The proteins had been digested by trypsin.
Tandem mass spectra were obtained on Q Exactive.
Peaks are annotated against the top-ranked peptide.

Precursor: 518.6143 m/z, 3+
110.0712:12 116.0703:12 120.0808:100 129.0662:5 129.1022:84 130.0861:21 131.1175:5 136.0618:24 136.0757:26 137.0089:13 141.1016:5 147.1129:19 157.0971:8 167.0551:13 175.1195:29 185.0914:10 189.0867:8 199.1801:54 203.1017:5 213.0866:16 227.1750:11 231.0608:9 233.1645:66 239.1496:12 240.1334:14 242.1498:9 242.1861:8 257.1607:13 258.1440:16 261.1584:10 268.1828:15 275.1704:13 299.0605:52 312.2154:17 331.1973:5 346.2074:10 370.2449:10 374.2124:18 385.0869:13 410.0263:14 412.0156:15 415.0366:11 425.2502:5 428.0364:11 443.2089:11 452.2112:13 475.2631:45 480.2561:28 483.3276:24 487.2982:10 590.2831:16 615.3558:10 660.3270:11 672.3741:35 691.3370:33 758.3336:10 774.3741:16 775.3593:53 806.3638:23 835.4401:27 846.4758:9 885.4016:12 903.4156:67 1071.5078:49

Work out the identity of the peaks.
y1 +R (175.1195) | y4 +GAA (374.2124) | y5 +T (475.2631) | y6 +D (590.2831) | y7 +T (691.3370) | y8 +D (806.3638) | y9 +P (903.4156) | y9^2+ (452.2112) | y11 +PA (1071.5078) | b2 +II (227.1750) | b4 +KQ (483.3276) | y9-H2O (885.4016) | y9-H2O^2+ (443.2089) | b4-H2O^2+ (233.1645) | b8-NH3 (846.4758) | a2 (199.1801) | int(IKQ) (370.2449) | int(KQPA) (425.2502)

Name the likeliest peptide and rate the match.
IIKQPAPDTDTGAAR
Match confidence: firm
Other possibilities: nothing close

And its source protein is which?
Zinc finger and SCAN domain containing 18 (ZSCAN18, F7B3F1, Macaca mulatta), residues 366 to 380.

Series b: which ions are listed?
b2 and b4.

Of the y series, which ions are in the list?
y1, y4, y5, y6, y7, y8, y9 and y11.

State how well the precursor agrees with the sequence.
The error is +0.1 ppm relative to the theoretical m/z of 518.6142.